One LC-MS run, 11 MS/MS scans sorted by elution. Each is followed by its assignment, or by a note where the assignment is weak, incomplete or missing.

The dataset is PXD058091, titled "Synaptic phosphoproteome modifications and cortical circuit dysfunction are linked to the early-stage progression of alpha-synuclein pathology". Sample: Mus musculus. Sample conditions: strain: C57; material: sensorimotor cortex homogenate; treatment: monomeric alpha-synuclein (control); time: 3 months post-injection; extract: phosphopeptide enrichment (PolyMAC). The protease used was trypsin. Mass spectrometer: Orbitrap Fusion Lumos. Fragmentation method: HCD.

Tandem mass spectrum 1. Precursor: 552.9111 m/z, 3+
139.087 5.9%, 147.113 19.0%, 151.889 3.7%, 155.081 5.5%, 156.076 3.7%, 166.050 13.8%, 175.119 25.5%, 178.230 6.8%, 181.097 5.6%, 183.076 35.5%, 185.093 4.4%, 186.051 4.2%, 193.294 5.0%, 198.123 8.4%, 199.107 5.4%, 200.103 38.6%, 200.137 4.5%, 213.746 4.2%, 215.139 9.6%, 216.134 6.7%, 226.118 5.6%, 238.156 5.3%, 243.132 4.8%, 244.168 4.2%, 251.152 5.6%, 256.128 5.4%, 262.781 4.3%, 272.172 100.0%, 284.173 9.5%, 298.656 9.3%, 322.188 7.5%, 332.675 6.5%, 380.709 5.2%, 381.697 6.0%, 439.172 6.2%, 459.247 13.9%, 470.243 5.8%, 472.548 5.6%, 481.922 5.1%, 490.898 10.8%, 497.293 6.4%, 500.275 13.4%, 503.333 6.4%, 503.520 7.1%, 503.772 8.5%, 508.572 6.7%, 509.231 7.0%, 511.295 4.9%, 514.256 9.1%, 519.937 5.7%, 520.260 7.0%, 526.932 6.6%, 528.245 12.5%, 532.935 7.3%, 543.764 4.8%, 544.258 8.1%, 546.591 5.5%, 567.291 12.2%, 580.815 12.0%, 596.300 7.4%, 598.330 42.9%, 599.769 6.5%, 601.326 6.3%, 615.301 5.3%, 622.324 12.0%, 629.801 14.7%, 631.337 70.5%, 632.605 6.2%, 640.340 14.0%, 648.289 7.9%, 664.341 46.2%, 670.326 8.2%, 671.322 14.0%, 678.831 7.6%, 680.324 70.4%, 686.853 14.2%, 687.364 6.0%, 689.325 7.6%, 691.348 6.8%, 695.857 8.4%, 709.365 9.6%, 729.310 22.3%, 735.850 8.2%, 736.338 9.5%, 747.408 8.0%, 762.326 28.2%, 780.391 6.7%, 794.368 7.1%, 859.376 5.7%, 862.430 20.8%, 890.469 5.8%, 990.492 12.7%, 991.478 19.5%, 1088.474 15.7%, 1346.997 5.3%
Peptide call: AQTTARVS(ph)PPES(ph)PR
Est. probability: 95%
Modified residues: phosphorylation on S8 and phosphorylation on S12
Elemental formula: C62H107N21O28P2
Error: +2.7 ppm
Neutral mass: 1655.711 Da
Order not shown by the fragments: A1-Q2, T3-S8, P9-E11
Annotation: 175.119 = y1; 272.172 = y2; 439.172 = y3; 762.326 = y6; 729.310 = y12++; 200.103 = b2; 470.243 = y4-H3PO4; 567.291 = y5-H3PO4; 664.341 = y6-H3PO4; 332.675 = y6-H3PO4++; 543.764 = y9-H3PO4++; 629.801 = y11-H3PO4++; 680.324 = y12-H3PO4++; 183.076 = b2-NH3

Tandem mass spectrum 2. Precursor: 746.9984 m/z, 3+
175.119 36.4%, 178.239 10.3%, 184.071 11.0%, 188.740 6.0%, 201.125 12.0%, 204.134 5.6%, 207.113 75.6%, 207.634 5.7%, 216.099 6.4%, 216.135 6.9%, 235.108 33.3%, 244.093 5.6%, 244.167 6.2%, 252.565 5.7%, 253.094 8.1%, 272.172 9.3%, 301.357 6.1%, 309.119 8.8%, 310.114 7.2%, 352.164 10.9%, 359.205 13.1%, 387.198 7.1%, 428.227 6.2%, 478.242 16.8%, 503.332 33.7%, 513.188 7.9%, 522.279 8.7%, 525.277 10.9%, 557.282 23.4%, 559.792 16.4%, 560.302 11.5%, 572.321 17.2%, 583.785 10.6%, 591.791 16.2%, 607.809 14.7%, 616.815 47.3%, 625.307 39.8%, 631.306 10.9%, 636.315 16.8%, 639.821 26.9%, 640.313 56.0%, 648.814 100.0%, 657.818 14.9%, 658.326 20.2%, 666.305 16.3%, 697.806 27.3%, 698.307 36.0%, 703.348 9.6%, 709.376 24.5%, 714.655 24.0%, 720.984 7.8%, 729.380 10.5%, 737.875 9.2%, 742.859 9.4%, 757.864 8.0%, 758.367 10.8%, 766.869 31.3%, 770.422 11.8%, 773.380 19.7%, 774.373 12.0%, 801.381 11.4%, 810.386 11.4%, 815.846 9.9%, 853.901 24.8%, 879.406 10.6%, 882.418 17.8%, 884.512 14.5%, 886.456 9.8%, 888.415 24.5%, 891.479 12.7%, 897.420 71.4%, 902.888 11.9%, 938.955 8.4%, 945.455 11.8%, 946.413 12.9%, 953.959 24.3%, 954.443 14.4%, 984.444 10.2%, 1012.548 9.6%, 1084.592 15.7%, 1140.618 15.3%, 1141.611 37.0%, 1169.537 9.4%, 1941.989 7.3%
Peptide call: SFISSSPSS(ph)PSRAQDHESPR
Est. probability: 65%
Lower-ranked matches: SFISSSPS(ph)SPSRAQDHESPR (30%)
These differ only in where the modification sits.
Neutral mass: 2237.973 Da
Annotation, taking the likeliest candidate: 175.119 = y1; 272.172 = y2; 359.205 = y3; 625.307 = y5; 591.791 = y10++; 640.313 = y11++; 815.846 = y14++; 902.888 = y16++; 235.108 = b2; 631.306 = y11-H2O++; 766.869 = y14-H3PO4++; 810.386 = y15-H3PO4++; 853.901 = y16-H3PO4++; 897.420 = y17-H3PO4++; 953.959 = y18-H3PO4++; 207.113 = a2

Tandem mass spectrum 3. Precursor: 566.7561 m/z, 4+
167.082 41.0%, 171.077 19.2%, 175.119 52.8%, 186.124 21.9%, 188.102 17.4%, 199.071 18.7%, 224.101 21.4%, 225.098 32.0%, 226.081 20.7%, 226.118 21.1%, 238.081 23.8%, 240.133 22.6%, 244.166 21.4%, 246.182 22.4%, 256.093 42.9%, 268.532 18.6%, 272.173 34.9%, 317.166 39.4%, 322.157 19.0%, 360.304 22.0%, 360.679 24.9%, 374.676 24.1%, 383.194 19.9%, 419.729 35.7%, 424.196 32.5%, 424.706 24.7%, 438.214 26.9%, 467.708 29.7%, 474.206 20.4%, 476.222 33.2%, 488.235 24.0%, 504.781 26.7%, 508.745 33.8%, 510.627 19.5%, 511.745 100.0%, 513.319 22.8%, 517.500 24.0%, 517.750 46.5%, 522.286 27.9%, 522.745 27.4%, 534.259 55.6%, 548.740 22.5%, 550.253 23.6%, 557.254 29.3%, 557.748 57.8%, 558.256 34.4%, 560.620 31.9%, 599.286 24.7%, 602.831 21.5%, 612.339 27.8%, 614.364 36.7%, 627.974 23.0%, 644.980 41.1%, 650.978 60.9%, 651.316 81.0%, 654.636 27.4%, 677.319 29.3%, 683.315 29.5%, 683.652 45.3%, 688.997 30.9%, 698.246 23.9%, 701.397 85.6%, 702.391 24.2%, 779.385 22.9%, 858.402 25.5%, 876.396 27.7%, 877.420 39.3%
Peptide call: TNSSDSERS(ph)PDLGHSTQIPR
Est. probability: 40%
Lower-ranked matches: TNS(ph)SDSERSPDLGHSTQIPR (20%); TNSS(ph)DSERSPDLGHSTQIPR (15%); TNSSDS(ph)ERSPDLGHSTQIPR (10%)
These differ only in where the modification sits.
From protein: Phosphofurin acidic cluster sorting protein 1 (Pacs1, Q8K212)
Residues: 524-543
Neutral mass: 2262.995 Da
Annotation, taking the likeliest candidate: 175.119 = y1; 272.173 = y2; 513.319 = y4; 614.364 = y5; 701.397 = y6; 419.729 = y7++; 504.781 = y9++; 558.256 = y14+++; 654.636 = y17+++; 683.652 = y18+++; 199.071 = b2-NH3; 188.102 = a2; 383.194 = internal-PDLG

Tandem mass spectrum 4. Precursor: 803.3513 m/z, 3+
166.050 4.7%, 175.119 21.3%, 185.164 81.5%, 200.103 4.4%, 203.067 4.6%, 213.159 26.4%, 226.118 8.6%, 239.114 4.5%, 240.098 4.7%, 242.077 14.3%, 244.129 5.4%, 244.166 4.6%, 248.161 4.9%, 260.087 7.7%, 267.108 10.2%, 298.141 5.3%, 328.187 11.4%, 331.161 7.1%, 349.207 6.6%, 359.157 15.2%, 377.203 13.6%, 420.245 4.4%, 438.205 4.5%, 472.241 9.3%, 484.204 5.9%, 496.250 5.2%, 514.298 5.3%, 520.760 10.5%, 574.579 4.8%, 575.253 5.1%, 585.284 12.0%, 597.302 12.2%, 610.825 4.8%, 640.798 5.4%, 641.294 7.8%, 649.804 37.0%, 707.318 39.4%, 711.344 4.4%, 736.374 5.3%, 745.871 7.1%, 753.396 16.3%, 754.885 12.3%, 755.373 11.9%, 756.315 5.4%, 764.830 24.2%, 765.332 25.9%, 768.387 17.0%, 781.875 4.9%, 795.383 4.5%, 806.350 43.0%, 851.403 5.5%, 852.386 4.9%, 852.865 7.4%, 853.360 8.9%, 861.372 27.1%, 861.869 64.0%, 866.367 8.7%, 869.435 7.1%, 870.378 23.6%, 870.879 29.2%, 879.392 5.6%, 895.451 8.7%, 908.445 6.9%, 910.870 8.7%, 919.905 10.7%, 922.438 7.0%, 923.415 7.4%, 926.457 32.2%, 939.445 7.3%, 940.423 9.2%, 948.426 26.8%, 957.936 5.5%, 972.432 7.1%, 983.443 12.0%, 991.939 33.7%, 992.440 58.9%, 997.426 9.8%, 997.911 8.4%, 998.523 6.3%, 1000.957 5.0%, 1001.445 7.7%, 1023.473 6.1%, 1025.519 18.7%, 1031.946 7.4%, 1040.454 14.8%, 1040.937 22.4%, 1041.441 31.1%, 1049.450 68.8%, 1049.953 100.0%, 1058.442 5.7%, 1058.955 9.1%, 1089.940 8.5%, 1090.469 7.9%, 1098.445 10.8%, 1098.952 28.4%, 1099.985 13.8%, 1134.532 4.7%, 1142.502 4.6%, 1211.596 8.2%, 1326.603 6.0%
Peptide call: IVDSGVQT(ph)DDEETADRTYASR
Est. probability: 99%
Modified residues: phosphorylation on T8
Elemental formula: C94H151N28O44P
Error: +6.0 ppm
From protein: Protein piccolo (Pclo, Q9QYX7)
Residues: 3369-3389
Neutral mass: 2407.032 Da
Order not shown by the fragments: I1-V2, V6-T8, T13-D15, Y18-S20
Annotation: 175.119 = y1; 496.250 = y4; 597.302 = y5; 753.396 = y6; 377.203 = y6++; 520.760 = y9++; 585.284 = y10++; 649.804 = y11++; 707.318 = y12++; 764.830 = y13++; 997.426 = y17++; 1040.937 = y18++; 1098.445 = y19++; 213.159 = b2; 328.187 = b3; 472.241 = b5; 736.374 = y6-NH3; 851.403 = y7-NH3; 922.438 = y8-NH3; 1023.473 = y9-NH3; 640.798 = y11-H2O++; 641.294 = y11-NH3++; 756.315 = y13-NH3++; 806.350 = y14-H3PO4++; 870.378 = y15-H3PO4++; 910.870 = y15-NH3++; 919.905 = y16-H3PO4++; 948.426 = y17-H3PO4++; 991.939 = y18-H3PO4++; 1049.450 = y19-H3PO4++; 1089.940 = y19-NH3++; 185.164 = a2; 203.067 = internal-DS; 226.118 = internal-SGV-H2O; 242.077 = internal-DSG-H2O; 244.129 = internal-SGV; 260.087 = internal-DSG; 359.157 = internal-VDSG; 765.332 = y13++ isotope; 870.879 = y15-H3PO4++ isotope; 992.440 = y18-H3PO4++ isotope; 1041.441 = y18++ isotope; 1049.953 = y19-H3PO4++ isotope

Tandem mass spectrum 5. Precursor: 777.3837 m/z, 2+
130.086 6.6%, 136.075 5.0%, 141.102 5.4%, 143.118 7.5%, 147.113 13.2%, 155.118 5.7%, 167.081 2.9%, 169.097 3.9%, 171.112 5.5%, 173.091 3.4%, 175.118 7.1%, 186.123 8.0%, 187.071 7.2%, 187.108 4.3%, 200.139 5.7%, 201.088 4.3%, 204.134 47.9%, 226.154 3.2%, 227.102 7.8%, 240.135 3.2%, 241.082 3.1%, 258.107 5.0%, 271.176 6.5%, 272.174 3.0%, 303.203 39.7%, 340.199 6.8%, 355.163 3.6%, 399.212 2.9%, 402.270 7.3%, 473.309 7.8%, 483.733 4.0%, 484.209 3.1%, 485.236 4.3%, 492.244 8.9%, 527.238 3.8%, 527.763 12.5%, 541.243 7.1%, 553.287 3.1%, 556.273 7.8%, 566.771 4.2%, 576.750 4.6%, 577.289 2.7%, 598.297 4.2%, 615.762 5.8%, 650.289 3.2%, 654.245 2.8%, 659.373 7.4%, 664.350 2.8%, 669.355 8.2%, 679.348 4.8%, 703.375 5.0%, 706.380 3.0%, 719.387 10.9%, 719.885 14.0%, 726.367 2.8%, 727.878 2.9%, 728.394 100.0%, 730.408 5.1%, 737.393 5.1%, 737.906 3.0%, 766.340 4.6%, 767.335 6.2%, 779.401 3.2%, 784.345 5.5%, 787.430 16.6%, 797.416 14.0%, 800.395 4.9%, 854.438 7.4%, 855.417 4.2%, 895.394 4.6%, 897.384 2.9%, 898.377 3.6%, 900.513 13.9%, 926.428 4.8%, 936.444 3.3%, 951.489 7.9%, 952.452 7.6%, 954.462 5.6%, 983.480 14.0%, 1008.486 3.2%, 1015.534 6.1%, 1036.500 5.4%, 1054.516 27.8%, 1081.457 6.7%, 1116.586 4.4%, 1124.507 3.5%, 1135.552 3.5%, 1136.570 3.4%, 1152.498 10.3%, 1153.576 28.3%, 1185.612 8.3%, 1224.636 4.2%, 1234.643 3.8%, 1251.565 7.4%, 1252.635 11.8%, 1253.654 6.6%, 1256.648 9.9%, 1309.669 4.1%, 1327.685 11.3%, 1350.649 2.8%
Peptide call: KAAS(ph)TDLGAGEAVVGK
Est. probability: 95%
Modified residues: phosphorylation on S4
Elemental formula: C62H109N18O26P
Error: +2.0 ppm
From protein: R3H domain containing 1 (R3hdm1, E9Q9Q2)
Residues: 1004-1019
Neutral mass: 1552.753 Da
Order not shown by the fragments: K1-A2, G10-E11
Annotation: 147.113 = y1; 204.134 = y2; 303.203 = y3; 402.270 = y4; 473.309 = y5; 659.373 = y7; 730.408 = y8; 787.430 = y9; 900.513 = y10; 1015.534 = y11; 1116.586 = y12; 200.139 = b2; 271.176 = b3; 654.245 = b6; 767.335 = b7; 895.394 = b9; 1081.457 = b11; 1152.498 = b12; 576.750 = b12++; 1251.565 = b13; 130.086 = y1-NH3; 186.123 = y2-H2O; 187.108 = y2-NH3; 1185.612 = y13-H3PO4; 1256.648 = y14-H3PO4; 1327.685 = y15-H3PO4; 664.350 = y15-H3PO4++; 340.199 = b4-H3PO4; 556.273 = b6-H3PO4; 669.355 = b7-H3PO4; 797.416 = b9-H3PO4; 399.212 = b9-H3PO4++; 854.438 = b10-H3PO4; 983.480 = b11-H3PO4; 492.244 = b11-H3PO4++; 1054.516 = b12-H3PO4; 527.763 = b12-H3PO4++; 1153.576 = b13-H3PO4; 1309.669 = b15-H3PO4; 728.394 = prec-H3PO4++; 143.118 = internal-LG-CO; 171.112 = internal-LG; 173.091 = internal-EA-CO; 187.071 = internal-GE; 201.088 = internal-EA; 258.107 = internal-AGE

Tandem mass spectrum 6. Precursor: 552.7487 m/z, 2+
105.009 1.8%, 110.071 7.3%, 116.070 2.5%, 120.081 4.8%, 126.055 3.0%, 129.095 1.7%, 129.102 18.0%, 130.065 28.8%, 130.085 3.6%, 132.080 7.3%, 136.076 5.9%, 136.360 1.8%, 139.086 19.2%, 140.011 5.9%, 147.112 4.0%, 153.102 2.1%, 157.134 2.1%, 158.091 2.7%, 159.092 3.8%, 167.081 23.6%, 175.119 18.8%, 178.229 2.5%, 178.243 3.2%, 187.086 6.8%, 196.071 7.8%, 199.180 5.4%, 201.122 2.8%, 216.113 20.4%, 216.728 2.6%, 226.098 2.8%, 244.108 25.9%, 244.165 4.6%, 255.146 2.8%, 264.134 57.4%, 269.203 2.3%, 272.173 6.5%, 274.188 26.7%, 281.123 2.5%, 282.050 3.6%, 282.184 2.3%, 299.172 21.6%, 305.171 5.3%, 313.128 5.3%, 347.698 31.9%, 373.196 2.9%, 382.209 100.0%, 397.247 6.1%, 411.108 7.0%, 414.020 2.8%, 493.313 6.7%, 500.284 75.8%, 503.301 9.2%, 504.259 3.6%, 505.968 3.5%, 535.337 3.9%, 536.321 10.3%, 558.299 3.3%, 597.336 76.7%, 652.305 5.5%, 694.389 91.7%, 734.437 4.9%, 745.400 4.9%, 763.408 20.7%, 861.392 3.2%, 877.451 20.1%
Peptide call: GWS(ph)PPPEVR
Est. probability: 99%
Modified residues: phosphorylation on S3
Elemental formula: C47H70N13O16P
Error: +2.5 ppm
Neutral mass: 1103.483 Da
Order not shown by the fragments: G1-W2, P6-E7
Annotation: 175.119 = y1; 274.188 = y2; 500.284 = y4; 597.336 = y5; 299.172 = y5++; 694.389 = y6; 347.698 = y6++; 861.392 = y7; 244.108 = b2; 411.108 = b3; 158.091 = y1-NH3; 763.408 = y7-H3PO4; 382.209 = y7-H3PO4++; 226.098 = b2-H2O; 313.128 = b3-H3PO4; 216.113 = a2; 159.092 = immonium W

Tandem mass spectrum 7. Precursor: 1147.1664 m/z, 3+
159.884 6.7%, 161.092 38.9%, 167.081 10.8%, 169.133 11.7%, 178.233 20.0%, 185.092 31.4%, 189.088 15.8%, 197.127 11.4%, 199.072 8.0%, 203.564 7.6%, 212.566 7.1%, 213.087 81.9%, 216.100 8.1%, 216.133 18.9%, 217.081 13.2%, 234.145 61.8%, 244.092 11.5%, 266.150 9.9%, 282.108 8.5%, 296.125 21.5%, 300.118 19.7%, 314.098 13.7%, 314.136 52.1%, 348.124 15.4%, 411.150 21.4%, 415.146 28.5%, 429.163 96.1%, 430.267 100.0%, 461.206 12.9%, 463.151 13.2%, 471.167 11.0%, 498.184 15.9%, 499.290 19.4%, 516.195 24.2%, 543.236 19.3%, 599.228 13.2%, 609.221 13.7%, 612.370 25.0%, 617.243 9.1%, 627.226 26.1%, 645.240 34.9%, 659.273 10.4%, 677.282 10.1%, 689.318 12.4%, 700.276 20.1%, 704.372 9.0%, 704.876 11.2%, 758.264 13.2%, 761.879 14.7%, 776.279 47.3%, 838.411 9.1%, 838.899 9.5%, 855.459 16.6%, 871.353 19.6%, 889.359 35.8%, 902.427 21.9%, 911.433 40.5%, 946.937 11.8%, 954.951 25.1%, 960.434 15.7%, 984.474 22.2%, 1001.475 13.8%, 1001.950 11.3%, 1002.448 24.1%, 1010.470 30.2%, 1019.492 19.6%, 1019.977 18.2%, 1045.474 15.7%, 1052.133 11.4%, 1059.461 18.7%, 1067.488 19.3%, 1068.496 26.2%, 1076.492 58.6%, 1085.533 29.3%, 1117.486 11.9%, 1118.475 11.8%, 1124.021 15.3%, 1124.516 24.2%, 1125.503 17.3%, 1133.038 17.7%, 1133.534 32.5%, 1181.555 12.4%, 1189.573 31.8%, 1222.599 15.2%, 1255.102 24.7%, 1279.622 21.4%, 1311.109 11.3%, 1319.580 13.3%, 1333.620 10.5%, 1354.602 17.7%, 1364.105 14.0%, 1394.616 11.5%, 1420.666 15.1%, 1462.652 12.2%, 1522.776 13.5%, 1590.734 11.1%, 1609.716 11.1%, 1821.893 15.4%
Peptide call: TSPDTDSEMLIDQSPSDDKGHTEENLS(ph)PVSK
Est. probability: 99%
Modified residues: phosphorylation on S27
Elemental formula: C137H220N37O62PS
Error: +3.4 ppm
From protein: Soluble lamin-associated protein of 75 kDa (Fam169a, Q5XG69)
Residues: 486-516
Neutral mass: 3438.477 Da
Order not shown by the fragments: T1-S2, P3-D6, S7-S14, P15-S27, P28-V29, S30-K31
Annotation: 234.145 = y2; 430.267 = y4; 960.434 = y17++; 189.088 = b2; 617.243 = b6; 216.133 = y2-H2O; 499.290 = y5-H3PO4; 612.370 = y6-H3PO4; 855.459 = y8-H3PO4; 1222.599 = y11-H3PO4; 1279.622 = y12-H3PO4; 704.372 = y13-H3PO4++; 761.879 = y14-H3PO4++; 911.433 = y17-H3PO4++; 954.951 = y18-H3PO4++; 1059.461 = y19-NH3++; 1076.492 = y20-H3PO4++; 1133.038 = y21-H3PO4++; 1189.573 = y22-H3PO4++; 1255.102 = y23-H3PO4++; 1420.666 = y26-H3PO4++; 599.228 = b6-H2O; 161.092 = a2; 282.108 = internal-SPD-H2O; 296.125 = internal-PDT-H2O; 300.118 = internal-SPD; 314.136 = internal-PDT; 348.124 = internal-SEM; 415.146 = internal-PSDD; 429.163 = internal-PDTD; 461.206 = internal-SEML; 463.151 = internal-DSEM; 516.195 = internal-PDTDS; 645.240 = internal-PDTDSE; 704.876 = y13-H3PO4++ isotope; 1133.534 = y21-H3PO4++ isotope

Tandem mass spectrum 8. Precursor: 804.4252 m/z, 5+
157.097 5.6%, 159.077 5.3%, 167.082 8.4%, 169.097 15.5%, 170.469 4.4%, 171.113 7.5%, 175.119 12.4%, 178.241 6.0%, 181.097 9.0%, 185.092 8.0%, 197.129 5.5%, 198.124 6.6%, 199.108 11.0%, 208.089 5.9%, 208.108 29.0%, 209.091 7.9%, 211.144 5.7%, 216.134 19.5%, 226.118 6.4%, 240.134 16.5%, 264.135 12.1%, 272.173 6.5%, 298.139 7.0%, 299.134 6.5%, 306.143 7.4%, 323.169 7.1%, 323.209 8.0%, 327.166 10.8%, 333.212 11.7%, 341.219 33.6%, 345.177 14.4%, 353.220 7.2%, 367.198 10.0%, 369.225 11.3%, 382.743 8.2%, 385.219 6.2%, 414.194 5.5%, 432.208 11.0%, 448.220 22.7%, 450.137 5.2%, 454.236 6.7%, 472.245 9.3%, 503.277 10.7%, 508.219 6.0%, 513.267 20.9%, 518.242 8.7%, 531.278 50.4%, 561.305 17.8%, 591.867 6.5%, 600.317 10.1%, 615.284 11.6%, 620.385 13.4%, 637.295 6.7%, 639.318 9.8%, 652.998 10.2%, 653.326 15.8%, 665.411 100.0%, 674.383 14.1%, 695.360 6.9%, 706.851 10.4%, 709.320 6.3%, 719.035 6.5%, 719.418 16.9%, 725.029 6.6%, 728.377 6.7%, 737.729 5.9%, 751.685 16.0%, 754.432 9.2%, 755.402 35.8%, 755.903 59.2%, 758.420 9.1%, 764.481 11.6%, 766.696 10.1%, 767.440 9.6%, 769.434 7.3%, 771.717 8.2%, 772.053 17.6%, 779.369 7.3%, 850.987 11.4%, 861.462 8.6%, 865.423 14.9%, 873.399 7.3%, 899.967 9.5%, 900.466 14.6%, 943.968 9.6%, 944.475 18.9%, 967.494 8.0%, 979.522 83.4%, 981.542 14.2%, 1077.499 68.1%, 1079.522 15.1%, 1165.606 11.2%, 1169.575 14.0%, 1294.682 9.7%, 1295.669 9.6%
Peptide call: QPPAALIKPASS(ph)PPSQSASPVKPPS(ph)PGTPALHVPAKPPR
Est. probability: 40%
Lower-ranked matches: QPPAALIKPASSPPSQSAS(ph)PVKPPS(ph)PGTPALHVPAKPPR (20%); QPPAALIKPAS(ph)SPPSQSASPVKPPS(ph)PGTPALHVPAKPPR (10%)
These differ only in where the modification sits.
Neutral mass: 4017.090 Da
Annotation, taking the likeliest candidate: 175.119 = y1; 272.173 = y2; 369.225 = y3; 665.411 = y6; 333.212 = y6++; 764.481 = y7; 382.743 = y7++; 591.867 = y11++; 719.418 = y14++; 899.967 = y17++; 600.317 = y17+++; 226.118 = b2; 323.169 = b3; 850.987 = y17-H3PO4++; 208.108 = b2-H2O; 209.091 = b2-NH3; 306.143 = b3-NH3; 448.220 = b5-NH3; 561.305 = b6-NH3; 674.383 = b7-NH3; 198.124 = a2; 240.134 = internal-PAA; 323.209 = internal-KPP; 327.166 = internal-GTPA; 353.220 = internal-PAAL; 900.466 = y17++ isotope

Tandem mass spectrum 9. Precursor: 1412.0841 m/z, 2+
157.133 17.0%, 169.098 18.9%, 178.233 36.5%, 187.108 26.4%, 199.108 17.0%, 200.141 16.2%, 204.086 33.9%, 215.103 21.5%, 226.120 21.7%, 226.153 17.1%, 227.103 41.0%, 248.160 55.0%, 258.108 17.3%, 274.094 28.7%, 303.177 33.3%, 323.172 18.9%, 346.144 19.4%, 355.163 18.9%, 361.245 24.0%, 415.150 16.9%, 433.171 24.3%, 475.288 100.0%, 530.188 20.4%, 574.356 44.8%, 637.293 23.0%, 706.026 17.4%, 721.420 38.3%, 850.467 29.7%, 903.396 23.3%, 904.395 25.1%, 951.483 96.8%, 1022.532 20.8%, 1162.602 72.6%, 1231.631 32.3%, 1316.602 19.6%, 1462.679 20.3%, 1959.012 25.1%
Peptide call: DVMSDETNNEETES(ph)PSQEFVNITK
Est. probability: 85%
Modified residues: phosphorylation on S14
Elemental formula: C112H176N29O52PS
Error: +2.1 ppm
From protein: Microtubule-associated protein 1B (Map1b, P14873)
Residues: 1138-1161
Neutral mass: 2822.154 Da
Order not shown by the fragments: D1-V2, D5-S14, P15-Q17, T23-K24
Annotation: 248.160 = y2; 361.245 = y3; 475.288 = y4; 574.356 = y5; 721.420 = y6; 850.467 = y7; 1162.602 = y10; 215.103 = b2; 346.144 = b3; 433.171 = b4; 1231.631 = y11-H3PO4; 530.188 = b5-H2O; 187.108 = a2; 258.108 = internal-QE

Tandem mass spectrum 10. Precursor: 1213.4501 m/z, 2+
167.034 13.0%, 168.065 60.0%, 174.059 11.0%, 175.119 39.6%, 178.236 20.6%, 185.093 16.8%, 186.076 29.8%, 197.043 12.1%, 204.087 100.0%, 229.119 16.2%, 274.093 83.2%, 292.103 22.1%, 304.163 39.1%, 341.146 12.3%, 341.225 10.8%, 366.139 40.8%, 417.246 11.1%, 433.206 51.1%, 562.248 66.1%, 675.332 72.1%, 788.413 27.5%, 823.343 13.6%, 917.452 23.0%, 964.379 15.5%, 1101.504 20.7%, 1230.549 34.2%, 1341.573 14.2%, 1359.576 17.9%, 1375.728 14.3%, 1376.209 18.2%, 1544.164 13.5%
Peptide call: (ac)-MLDPS(ph)SSEEES(ph)DEILEEER
Est. probability: 45%
Lower-ranked matches: (ac)-MLDPSS(ph)SEEES(ph)DEILEEER (25%); (ac)-MLDPSSS(ph)EEES(ph)DEILEEER (25%)
These differ only in where the modification sits.
From protein: Calcium-dependent secretion activator 1 (Cadps, Q80TJ1)
Residues: 1-19
Neutral mass: 2424.886 Da
Annotation, taking the likeliest candidate: 175.119 = y1; 304.163 = y2; 433.206 = y3; 562.248 = y4; 675.332 = y5; 788.413 = y6; 917.452 = y7; 174.059 = b1; 1101.504 = y9-H3PO4; 1230.549 = y10-H3PO4; 229.119 = internal-LD

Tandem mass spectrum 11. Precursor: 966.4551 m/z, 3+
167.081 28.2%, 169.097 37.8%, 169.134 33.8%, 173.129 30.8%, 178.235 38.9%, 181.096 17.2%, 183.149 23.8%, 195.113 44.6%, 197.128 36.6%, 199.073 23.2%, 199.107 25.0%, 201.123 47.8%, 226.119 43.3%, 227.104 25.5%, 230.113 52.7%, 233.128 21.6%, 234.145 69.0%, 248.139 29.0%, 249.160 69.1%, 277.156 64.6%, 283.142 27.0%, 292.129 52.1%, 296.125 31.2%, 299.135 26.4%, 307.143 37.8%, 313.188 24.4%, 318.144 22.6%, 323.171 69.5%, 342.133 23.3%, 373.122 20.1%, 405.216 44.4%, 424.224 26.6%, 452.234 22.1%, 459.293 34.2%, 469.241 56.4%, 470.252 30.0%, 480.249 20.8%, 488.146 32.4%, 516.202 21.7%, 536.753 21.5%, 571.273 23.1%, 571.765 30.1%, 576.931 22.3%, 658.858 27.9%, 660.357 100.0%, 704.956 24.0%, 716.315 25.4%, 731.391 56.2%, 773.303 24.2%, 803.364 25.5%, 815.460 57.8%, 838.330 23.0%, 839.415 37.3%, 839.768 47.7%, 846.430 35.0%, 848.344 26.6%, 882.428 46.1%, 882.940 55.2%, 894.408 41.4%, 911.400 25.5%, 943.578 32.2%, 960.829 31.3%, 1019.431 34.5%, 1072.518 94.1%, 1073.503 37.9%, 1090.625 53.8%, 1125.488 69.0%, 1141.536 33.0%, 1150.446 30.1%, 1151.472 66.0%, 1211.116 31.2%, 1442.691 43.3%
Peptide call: SLGTGAPVIESPYGESIS(ph)PEDAPESISK
Est. probability: 85%
Modified residues: phosphorylation on S18
Elemental formula: C122H194N29O50P
Error: +5.8 ppm
From protein: Cleavage stimulation factor subunit 2 (Cstf2, Q8BIQ5)
Residues: 103-130
Neutral mass: 2896.343 Da
Order not shown by the fragments: S1-L2, G3-S18, P19-E20, P23-I26, S27-K28
Annotation: 234.145 = y2; 660.357 = y6; 731.391 = y7; 846.430 = y8; 1072.518 = y10; 536.753 = y10++; 201.123 = b2; 1141.536 = y11-H3PO4; 571.273 = y11-H3PO4++; 894.408 = y17-H3PO4++; 469.241 = b6-H2O; 173.129 = a2; 226.119 = internal-GAP; 230.113 = internal-TGA; 318.144 = internal-PYG